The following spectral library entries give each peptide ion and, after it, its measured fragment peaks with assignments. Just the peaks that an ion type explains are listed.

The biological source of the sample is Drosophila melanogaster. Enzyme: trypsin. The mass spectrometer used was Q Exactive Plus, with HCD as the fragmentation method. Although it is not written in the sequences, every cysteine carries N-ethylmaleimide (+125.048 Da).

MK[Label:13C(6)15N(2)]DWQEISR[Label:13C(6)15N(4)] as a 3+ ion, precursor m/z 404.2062
84.045 25 [imm E-H2O]
86.097 100 [imm L/I]
101.071 9 [imm Q]
102.055 13 [imm E]
104.053 46 [imm M]
159.092 9 [imm W]
173.129 18 [int IS-CO]
185.128 26 [y1]
201.123 13 [int IS]
272.159 42 [y2]
385.244 47 [y3]
496.277 8 [y4-H2O]
514.286 49 [y4]
531.771 19 [y8-NH3(2+)]
540.284 22 [y8(2+)]
625.318 10 [y5-NH3]
Confidence: 99%

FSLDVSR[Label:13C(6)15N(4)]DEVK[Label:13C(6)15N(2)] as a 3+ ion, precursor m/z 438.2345
120.081 100 [imm F]
137.117 14 [y1-H2O]
155.127 22 [y1]
173.129 13 [int SL-CO]
201.124 6 [int SL]
207.113 19 [a2]
229.119 2 [int LD]
235.108 7 [b2]
254.196 15 [y2]
316.150 3 [int SLD]
425.741 9 [y7(2+)]
483.255 11 [y8(2+)]
539.797 25 [y9(2+)]
574.303 2 [y10-H2O(2+)]
583.313 47 [y10(2+)]
751.406 3 [y6]
850.474 3 [y7]
965.502 7 [y8]
Confidence: 99%

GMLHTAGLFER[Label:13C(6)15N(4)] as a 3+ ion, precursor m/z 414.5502
86.097 87 [imm L/I]
110.072 28 [imm H]
120.081 45 [imm F]
161.074 38 [a2]
185.127 27 [y1]
189.069 9 [b2]
231.123 20 [y3(2+)]
251.150 49 [int LH]
314.170 32 [y2]
461.239 100 [y3]
470.748 21 [y8(2+)]
518.284 29 [y9-H2O(2+)]
527.290 12 [y9(2+)]
574.322 7 [y4]
631.344 21 [y5]
650.307 9 [b7-H2O]
668.319 26 [b7]
702.382 16 [y6]
803.429 42 [y7]
Confidence: 99%

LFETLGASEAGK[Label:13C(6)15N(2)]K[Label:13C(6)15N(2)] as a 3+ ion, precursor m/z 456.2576
120.081 90 [imm F]
137.117 20 [y1-H2O]
155.127 19 [y1]
213.087 19 [int ET-H2O]
231.098 17 [int ET]
233.165 100 [a2]
249.124 16 [int FE-CO]
261.160 29 [b2]
277.119 20 [int FE]
382.218 16 [y8(2+)]
419.295 17 [y4]
438.760 20 [y9(2+)]
489.285 23 [y10(2+)]
544.800 41 [y11-H2O(2+)]
553.806 31 [y11(2+)]
627.340 31 [y12(2+)]
635.371 26 [y6]
763.429 71 [y8]
876.513 24 [y9]
977.561 21 [y10]
Confidence: 99%